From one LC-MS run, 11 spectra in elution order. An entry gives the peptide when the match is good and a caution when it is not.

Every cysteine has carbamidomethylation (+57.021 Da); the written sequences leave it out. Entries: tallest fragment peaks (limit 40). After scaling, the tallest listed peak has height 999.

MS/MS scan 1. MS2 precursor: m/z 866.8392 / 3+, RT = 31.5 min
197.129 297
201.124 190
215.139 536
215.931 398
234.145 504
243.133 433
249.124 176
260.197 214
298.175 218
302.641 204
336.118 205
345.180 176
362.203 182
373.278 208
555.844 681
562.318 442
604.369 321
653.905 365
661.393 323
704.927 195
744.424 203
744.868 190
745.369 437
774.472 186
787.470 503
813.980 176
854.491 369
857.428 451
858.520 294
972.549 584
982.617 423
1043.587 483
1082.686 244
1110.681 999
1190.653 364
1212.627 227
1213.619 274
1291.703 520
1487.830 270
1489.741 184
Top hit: KKPRPLYVQPVTFANAGNGSVILK as its M+1 isotope
P(correct): 0.90
Modifications: none
Explained intensity: 53%
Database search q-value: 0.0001
Annotated peaks:
1110.681,b9+
555.844,b9++
972.549,y10+
1291.703,y13+
787.470,y8+
1043.587,y11+
982.617,b8+
653.905,b11++
1190.653,y12+
604.369,b10++
197.129,internal-PV
1487.830,y15+
1082.686,a9+
298.175,internal-PVT
260.197,y2+
373.278,y3+
744.424,y15++
201.124,internal-VT
249.124,internal-TF

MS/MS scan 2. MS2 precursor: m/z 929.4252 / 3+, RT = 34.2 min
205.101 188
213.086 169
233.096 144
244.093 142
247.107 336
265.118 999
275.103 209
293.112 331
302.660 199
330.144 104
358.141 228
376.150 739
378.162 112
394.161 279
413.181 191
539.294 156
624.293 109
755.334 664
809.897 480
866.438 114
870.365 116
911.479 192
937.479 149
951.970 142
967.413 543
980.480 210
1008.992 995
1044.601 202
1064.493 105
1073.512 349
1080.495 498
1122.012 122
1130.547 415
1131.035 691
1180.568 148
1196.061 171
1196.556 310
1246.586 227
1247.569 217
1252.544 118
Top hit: EYTMNEGGGNLPLRGDLPDMTSSSSR as its M+2 isotope
P(correct): 0.99
Modifications: none
Explained intensity: 72%
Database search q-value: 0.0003
Annotated peaks:
265.118,a2+
1008.992,y20++
376.150,b3-H2O+
755.334,y7+
967.413,y9+
1080.495,y10+
809.897,y15++
1073.512,y21++
293.112,b2+
1196.556,y23++ M+1
394.161,b3+
1246.586,y24++
980.480,y19++
275.103,b2-H2O+
205.101,internal-TM-CO
1196.061,y23++
213.086,internal-PD
539.294,internal-PLRGD
233.096,internal-TM
244.093,internal-NE
951.970,y18++
1122.012,y22-NH3++
1252.544,y12+
870.365,y8+
866.438,y16++
624.293,y6+

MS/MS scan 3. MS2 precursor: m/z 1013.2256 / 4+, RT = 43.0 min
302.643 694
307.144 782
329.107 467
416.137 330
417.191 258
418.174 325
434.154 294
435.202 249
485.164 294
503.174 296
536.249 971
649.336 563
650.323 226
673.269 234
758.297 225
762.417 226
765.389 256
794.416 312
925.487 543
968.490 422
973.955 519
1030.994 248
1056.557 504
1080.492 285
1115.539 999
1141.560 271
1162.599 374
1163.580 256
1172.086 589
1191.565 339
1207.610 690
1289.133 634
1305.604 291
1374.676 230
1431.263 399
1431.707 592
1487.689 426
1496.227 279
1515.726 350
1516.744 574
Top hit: DSSGSSSSVYTEGGGLYALGLIHANHGGTMTDYLLTQCK as its M+2 isotope
P(correct): 0.90
Modifications: only the fixed ones
Explained intensity: 58%
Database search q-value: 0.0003
Annotated peaks:
1115.539,y20++
536.249,y4+
307.144,y2+
1207.610,y22++
1289.133,y23++
1172.086,y21++
649.336,y5+
925.487,y7+
973.955,y17++
329.107,b4-H2O+
1487.689,y13+
416.137,b5-H2O+
418.174,y3-NH3+
503.174,b6-H2O+
434.154,b5+
1141.560,y9+
417.191,y3-H2O+
1163.580,y21-NH3++
435.202,y3+
762.417,y6+

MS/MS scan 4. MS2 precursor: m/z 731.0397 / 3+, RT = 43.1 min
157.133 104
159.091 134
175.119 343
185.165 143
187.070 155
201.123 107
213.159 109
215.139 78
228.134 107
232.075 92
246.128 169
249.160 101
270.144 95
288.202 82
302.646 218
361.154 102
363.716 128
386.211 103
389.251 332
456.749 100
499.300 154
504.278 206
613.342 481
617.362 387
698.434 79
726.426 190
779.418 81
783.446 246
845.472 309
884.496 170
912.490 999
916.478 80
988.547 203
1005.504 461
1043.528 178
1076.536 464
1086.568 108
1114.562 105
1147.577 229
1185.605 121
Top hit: RSAAINLGEMAACLDLDTLR as its M+1 isotope
P(correct): 0.99
Modifications: only the fixed ones
Explained intensity: 80%
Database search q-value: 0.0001
Annotated peaks:
912.490,b9+
613.342,b6+
1076.536,y9+
1005.504,y8+
617.362,y5+
175.119,y1+
389.251,y3+
845.472,y7+
783.446,b8+
1147.577,y10+
504.278,y4+
726.426,b7+
1043.528,b10+
884.496,a9+
187.070,internal-GE
499.300,b5+
363.716,b7++
1185.605,b12+
1086.568,a11+
228.134,internal-IN
1114.562,b11+
386.211,b4+
456.749,b9++
232.075,internal-AC
288.202,y2+
698.434,a7+
215.139,internal-TL

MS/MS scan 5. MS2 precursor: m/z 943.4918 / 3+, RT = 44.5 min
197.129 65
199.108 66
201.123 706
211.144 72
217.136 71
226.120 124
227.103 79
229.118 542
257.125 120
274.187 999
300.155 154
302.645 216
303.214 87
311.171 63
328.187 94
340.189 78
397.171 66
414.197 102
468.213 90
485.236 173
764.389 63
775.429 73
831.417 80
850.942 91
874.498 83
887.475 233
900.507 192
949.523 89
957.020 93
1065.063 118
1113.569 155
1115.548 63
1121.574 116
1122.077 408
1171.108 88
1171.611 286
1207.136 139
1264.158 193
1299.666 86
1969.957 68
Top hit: DLANAVNSELVLTEEN[Deamidated]FPPNRIDVR as its M+2 isotope
P(correct): 0.70
Close rivals: DLANAVNSELVLTEENFPPN[Deamidated]RIDVR as its M+2 isotope - 0.15
Annotated peaks under the best match:
274.187,y2+
201.123,a2+
229.118,b2+
1122.077,y19++
1171.611,y20++
1264.158,y22++
485.236,b5+
1113.569,y19-NH3++
300.155,b3+
1207.136,y21++
257.125,internal-ANA
1065.063,y18++
414.197,b4+
328.187,internal-IDV
957.020,y16++
850.942,y14++
468.213,b5-NH3+
949.523,y8-NH3+
1299.666,y23++
397.171,b4-NH3+

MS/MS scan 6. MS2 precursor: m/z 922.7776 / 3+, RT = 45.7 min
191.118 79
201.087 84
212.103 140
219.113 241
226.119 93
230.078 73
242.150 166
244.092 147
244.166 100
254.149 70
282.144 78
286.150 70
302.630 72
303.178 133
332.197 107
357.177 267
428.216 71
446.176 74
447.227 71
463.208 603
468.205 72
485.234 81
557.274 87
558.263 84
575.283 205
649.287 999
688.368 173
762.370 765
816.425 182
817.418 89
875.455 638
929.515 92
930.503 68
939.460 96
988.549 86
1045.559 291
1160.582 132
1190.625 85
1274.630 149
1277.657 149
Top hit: FAIQDIQIENCSANDGLLLWCQR as its M+2 isotope
P(correct): 0.90
Close rivals: FAIQDIQIEN[Deamidated]CSANDGLLLWCQR as its M+1 isotope - 0.10
Either deamidation, or the instrument picked a heavier isotope.
Modifications: only the fixed ones
Explained intensity: 79%
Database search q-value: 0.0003
Annotated peaks under the best match:
649.287,y4+
762.370,y5+
875.455,y6+
463.208,y3+
1045.559,y8+
357.177,internal-IQD
219.113,b2+
575.283,b5+
816.425,b7+
688.368,b6+
242.150,internal-IQ
1274.630,y10+
244.092,internal-QD
303.178,y2+
1160.582,y9+
332.197,b3+
929.515,b8+
557.274,b5-H2O+
485.234,internal-QDIQ
191.118,a2+
230.078,internal-ND
428.216,internal-AIQD
286.150,y2-NH3+

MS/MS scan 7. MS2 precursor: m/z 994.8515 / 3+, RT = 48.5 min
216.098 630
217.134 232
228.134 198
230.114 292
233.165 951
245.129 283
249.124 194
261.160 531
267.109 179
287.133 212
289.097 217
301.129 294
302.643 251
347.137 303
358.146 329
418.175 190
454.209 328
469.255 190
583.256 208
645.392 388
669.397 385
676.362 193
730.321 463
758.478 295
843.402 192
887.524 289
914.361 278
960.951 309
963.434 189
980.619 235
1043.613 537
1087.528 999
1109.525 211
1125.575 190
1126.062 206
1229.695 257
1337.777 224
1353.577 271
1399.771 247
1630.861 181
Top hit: IFTQGAIWNINSYDQWGVELGKELAK as its M+2 isotope
P(correct): 0.80
Annotated peaks:
233.165,a2+
1043.613,y10+
261.160,b2+
645.392,y6+
758.478,y7+
887.524,y8+
1229.695,y11+
1125.575,y19++

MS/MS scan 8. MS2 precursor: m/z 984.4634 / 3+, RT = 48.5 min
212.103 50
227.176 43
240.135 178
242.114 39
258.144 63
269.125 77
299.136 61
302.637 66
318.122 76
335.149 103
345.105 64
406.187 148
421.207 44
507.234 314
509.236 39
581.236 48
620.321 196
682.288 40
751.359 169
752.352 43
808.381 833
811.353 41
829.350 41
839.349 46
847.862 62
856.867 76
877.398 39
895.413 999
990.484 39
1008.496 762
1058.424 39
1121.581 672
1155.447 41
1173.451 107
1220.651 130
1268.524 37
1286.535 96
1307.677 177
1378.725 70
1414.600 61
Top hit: EKYCTFNDDIQGTASVILSGMLTACR as its M+1 isotope
P(correct): 0.99
Modifications: only the fixed ones
Explained intensity: 92%
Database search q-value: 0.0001
Annotated peaks:
895.413,y8+
808.381,y7+
1008.496,y9+
1121.581,y10+
507.234,y4+
620.321,y5+
240.135,b2-H2O+
1307.677,y12+
751.359,y6+
406.187,y3+
1220.651,y11+
1173.451,b9+
335.149,y2+
1286.535,b10+
318.122,y2-NH3+
856.867,b15-H2O++
1378.725,y13+
345.105,internal-NDD
258.144,b2+
1414.600,b11+
581.236,b4+
421.207,b3+
227.176,internal-IL
829.350,b6+
1155.447,b9-H2O+
811.353,b6-H2O+
682.288,b5+
877.398,y8-H2O+
990.484,y9-H2O+
1058.424,b8+
1268.524,b10-H2O+

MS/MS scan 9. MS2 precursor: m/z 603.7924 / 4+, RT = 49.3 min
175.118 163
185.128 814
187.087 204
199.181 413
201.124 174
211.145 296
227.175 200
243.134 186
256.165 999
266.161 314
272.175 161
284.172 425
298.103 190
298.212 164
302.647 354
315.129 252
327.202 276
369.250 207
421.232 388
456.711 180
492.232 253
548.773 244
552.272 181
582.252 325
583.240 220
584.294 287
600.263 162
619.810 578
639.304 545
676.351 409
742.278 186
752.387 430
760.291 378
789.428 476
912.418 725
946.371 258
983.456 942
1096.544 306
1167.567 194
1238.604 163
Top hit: QGELGDCWLIAALACLSMHHK as its M+2 isotope
P(correct): 0.99
Modifications: only the fixed ones
Explained intensity: 88%
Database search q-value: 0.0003
Annotated peaks:
256.165,internal-IAA
983.456,y8+
185.128,internal-IA
912.418,y7+
619.810,y11++
639.304,y5+
752.387,y6+
284.172,y2+
199.181,internal-LI-CO
676.351,y12++
421.232,y3+
760.291,b7+
582.252,b6-H2O+
266.161,y2-H2O+
1096.544,y9+
584.294,y10++
327.202,internal-AALA
946.371,b8+
492.232,y8++
315.129,b3+
548.773,y9++
583.240,b6-NH3+
369.250,internal-LIAA
227.175,internal-LI
1167.567,y10+
298.103,b3-NH3+
243.134,internal-EL
742.278,b7-H2O+
552.272,y4+
456.711,y7++
201.124,internal-LS
298.212,internal-LIA
1238.604,y11+
600.263,b6+

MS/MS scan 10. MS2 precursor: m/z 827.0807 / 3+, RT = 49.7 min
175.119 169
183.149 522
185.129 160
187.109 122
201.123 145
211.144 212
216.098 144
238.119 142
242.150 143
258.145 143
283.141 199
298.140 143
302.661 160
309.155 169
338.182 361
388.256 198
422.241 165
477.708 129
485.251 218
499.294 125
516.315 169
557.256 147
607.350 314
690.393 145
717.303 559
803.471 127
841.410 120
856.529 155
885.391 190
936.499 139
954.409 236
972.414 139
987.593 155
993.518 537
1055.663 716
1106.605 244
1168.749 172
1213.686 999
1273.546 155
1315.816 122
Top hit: VHEM[Oxidation]GFPASVSDVIGCFLQLQK as its M+1 isotope
P(correct): 0.90
Modifications: oxidation on M4
Explained intensity: 34%
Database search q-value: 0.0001
Annotated peaks:
717.303,b6+
993.518,y8+
338.182,a3+
1106.605,y9+
954.409,b9-H2O+
388.256,y3+
885.391,b8+
516.315,y4+
1273.546,b12+
557.256,internal-PASVSD
258.145,y2-NH3+
936.499,y7+
477.708,b9-H2O++

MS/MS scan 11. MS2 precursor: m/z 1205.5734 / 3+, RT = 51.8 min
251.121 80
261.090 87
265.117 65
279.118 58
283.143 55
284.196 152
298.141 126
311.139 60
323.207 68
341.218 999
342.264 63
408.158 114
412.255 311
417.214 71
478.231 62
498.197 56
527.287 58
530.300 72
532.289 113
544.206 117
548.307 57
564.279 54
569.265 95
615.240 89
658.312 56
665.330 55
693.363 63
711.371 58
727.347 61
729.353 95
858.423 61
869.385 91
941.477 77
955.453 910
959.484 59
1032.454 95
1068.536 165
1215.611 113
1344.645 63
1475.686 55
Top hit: GLIYTYFTPQSQQWNYFMEFLPEAMDAPPK as its M+2 isotope
P(correct): 0.95
Modifications: none
Explained intensity: 85%
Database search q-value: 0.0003
Annotated peaks:
341.218,y3+
955.453,y9+
412.255,y4+
1068.536,y10+
284.196,b3+
298.141,internal-PEA
544.206,internal-PEAMD
408.158,internal-FME
1215.611,y11+
729.353,y7+
569.265,internal-PQSQQ
615.240,internal-PEAMDA
261.090,internal-ME
251.121,internal-FM-CO
941.477,b8-H2O+
530.300,b5-H2O+
323.207,y3-H2O+
265.117,internal-YT
1344.645,y12+
693.363,b6-H2O+
478.231,y9++
311.139,internal-YF
959.484,b8+
527.287,y5+
279.118,internal-FM
711.371,b6+
548.307,b5+
283.143,internal-YF-CO
1475.686,y13+

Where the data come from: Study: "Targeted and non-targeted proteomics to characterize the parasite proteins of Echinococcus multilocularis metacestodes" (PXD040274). The sample is from Echinococcus multilocularis. The study characterises the proteome of in vitro grown Echinococcus multilocularis metacestodes, comparing vesicle tissue, vesicle fluid and conditioned culture medium, plus vesicle fluid from infected mice, and uses targeted proteomics to follow uptake of HA-tagged antigen B subunits. Recorded for this sample: material: metacestode vesicle tissue; method: nanoLC C18, Q Exactive, data-dependent label-free. The digesting enzyme was trypsin. MS/MS fragmentation: HCD.